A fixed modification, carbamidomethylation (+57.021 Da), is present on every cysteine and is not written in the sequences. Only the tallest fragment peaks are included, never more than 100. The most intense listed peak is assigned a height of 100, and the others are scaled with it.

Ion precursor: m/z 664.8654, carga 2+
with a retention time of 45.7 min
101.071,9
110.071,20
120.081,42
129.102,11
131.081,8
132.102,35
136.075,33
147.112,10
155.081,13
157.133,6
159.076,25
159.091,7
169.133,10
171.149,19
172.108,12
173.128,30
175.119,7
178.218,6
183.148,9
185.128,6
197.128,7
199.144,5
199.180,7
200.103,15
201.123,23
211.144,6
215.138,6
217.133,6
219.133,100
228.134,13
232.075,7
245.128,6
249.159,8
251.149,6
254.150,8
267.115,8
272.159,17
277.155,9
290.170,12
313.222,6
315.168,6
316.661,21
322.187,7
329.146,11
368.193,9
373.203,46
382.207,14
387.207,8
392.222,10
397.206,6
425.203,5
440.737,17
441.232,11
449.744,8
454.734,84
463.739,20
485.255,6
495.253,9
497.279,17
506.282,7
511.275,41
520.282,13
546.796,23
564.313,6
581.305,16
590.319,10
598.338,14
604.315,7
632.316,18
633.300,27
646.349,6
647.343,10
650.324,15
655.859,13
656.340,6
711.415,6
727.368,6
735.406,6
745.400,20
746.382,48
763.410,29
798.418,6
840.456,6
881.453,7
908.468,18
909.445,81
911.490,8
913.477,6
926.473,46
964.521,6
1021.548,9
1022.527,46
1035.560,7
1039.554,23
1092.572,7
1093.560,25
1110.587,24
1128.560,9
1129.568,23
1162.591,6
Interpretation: QAEIAHLYIASL
How sure: 0.99
Modified residues: none | Molecular formula: C61H97N15O18 | Intensity explained: 69% | Bonds covered: 8 of 11 | Observed mass: 1327.716 Da | Specificity: one end was not made by the enzyme
Annotated peaks: y1 at 132.102 | y2 at 219.133 | y3 at 290.170 | b2 at 200.103 | b3 at 329.146 | b6 at 650.324 | b7 at 763.410 | b7++ at 382.207 | b8 at 926.473 | b8++ at 463.739 | b9 at 1039.554 | b9++ at 520.282 | b10 at 1110.587 | y2-H2O at 201.123 | y3-H2O at 272.159 | b4-NH3 at 425.203 | b5-H2O at 495.253 | b6-H2O at 632.316 | b6-NH3 at 633.300 | b6-H2O++ at 316.661 | b7-H2O at 745.400 | b7-NH3 at 746.382 | b7-H2O++ at 373.203 | b8-H2O at 908.468 | b8-NH3 at 909.445 | b8-H2O++ at 454.734 | b9-H2O at 1021.548 | b9-NH3 at 1022.527 | b9-H2O++ at 511.275 | b10-H2O at 1092.572 | b10-NH3 at 1093.560 | b10-H2O++ at 546.796 | b11-H2O++ at 590.319 | a1 at 101.071 | a2 at 172.108 | a7 at 735.406 | parent-H2O++ at 655.859 | parent-NH3++ at 656.340 | int(AS-CO) at 131.081 | int(IA-CO) at 157.133 | int(AS) at 159.076 | int(IA) at 185.128 | int(LY-CO) at 249.159 | int(HL) at 251.149 | int(LY) at 277.155 | int(IAH) at 322.187 | int(AHLY) at 485.255 | immonium H at 110.071 | immonium Y at 136.075

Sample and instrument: Fragment spectra were generated by HCD and measured on Orbitrap Fusion ETD. Sample: chemically synthesised peptides.